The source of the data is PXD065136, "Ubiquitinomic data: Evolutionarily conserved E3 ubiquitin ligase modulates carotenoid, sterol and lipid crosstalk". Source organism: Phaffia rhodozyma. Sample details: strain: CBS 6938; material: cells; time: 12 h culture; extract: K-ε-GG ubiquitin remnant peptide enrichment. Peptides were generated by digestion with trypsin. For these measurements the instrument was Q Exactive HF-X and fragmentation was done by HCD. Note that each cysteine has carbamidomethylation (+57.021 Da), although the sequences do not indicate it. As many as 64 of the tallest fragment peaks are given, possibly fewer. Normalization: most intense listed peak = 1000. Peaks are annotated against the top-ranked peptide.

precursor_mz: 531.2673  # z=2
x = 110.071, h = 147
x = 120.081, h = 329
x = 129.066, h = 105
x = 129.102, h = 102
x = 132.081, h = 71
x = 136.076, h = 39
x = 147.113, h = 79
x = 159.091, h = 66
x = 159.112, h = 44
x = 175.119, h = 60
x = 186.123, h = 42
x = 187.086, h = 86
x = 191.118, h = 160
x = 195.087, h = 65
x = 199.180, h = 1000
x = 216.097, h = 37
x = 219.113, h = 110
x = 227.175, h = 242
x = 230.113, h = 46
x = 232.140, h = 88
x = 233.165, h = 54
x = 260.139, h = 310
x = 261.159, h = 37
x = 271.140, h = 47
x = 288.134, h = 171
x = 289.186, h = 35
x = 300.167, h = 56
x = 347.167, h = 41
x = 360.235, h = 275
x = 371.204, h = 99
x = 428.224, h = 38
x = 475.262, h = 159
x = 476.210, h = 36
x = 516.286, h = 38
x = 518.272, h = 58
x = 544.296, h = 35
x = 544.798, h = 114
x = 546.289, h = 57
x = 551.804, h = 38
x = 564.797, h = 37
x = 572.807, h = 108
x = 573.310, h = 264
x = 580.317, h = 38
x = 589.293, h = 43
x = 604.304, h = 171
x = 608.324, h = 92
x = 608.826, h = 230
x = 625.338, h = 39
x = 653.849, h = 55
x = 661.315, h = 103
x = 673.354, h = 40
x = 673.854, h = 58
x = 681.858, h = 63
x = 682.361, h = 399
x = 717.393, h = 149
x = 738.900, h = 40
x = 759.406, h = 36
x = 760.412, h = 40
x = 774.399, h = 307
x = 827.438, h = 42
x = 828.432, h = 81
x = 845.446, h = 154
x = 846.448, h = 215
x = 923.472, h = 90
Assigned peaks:
ion	m/z
y(1)-18	129.102
y(1)	147.113
Imm-W	159.091
a(2)	260.139
b(2)	288.134
y(3)	289.186
y(5)	546.289
y(6)	661.315
y(7)	774.399
Match: TWLDQEAAK, secure
Mods: none; Mass error: +1.1 ppm; Explained intensity: 16%; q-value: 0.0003; Taxon: Phaffia rhodozyma; Measured neutral mass: 1060.520 Da; Order not fixed by the main ion series: T1-W2, Q5-E6